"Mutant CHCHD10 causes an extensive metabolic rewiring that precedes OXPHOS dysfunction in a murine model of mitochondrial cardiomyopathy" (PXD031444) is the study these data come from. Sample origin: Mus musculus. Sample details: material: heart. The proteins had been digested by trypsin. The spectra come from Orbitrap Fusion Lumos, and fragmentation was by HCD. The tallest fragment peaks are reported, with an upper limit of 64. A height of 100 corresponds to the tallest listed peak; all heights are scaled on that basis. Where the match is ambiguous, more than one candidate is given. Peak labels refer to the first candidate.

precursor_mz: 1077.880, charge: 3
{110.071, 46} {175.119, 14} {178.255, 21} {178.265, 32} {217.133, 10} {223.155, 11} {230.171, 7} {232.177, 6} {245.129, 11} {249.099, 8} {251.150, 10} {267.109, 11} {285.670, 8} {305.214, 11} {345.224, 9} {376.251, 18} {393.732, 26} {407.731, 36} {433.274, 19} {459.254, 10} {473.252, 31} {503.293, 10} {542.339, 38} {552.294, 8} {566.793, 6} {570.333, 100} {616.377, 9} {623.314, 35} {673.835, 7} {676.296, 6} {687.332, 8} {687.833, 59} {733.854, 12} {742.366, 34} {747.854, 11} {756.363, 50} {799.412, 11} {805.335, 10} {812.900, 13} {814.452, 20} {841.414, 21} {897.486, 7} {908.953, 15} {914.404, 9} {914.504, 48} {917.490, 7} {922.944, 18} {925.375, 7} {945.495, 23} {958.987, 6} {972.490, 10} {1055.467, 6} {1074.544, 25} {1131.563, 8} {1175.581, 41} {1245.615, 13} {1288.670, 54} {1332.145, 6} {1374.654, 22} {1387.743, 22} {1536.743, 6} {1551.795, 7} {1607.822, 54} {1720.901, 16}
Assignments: y1 +R = 175.119, y3 +GL = 345.224, y5 +GT = 503.293, y6 +L = 616.377, y9 +PSN = 914.504, y10 +C(+57.02) = 1074.544, y11 +T = 1175.581, y12 +L = 1288.670, y13 +V = 1387.743, y15 +GY = 1607.822, y16 +L = 1720.901, b1 +(+304.21)-A = 376.251, b2 +G = 433.274, b3 +H = 570.333, b3++ = 285.670, b5 +PF = 814.452, b5++ = 407.731, b6 +M = 945.495, b6++ = 473.252, b7 +W = 1131.563, b8 +N = 1245.615, b8++ = 623.314, b9 +E = 1374.654, b9++ = 687.833, b10++ +H = 756.363, b11++ +L = 812.900, b12++ +G = 841.414, b13++ +Y = 922.944, b14++ +V = 972.490, y9-NH3 = 897.486, b10-NH3++ = 747.854, a3 = 542.339, PF-CO internal = 217.133, HL-CO internal = 223.155, PF internal = 245.129, EH-H2O internal = 249.099, HL internal = 251.150, EH internal = 267.109, PFMWN internal = 676.296, PFMWNE internal = 805.335, immonium H = 110.071, intact tag = 305.214
Possible peptides:
#1 (+304.21)-AGHPFMWNEHLGYVLTC(+57.02)PSNLGTGLR, confident, 99%
Modifications: a TMTpro tag on the N-terminus and carbamidomethylation on C17; Calculated monoisotopic mass: 3230.6078 Da; Matched intensity: 79%; Bond coverage: 20 of 25; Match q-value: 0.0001; Protein match: Creatine kinase M-type (Ckm, P07310); Protein positions: 267-292; Neutral mass: 3230.618 Da; Residues the ladder does not order: P4-F5, P18-N20, G22-T23, G24-L25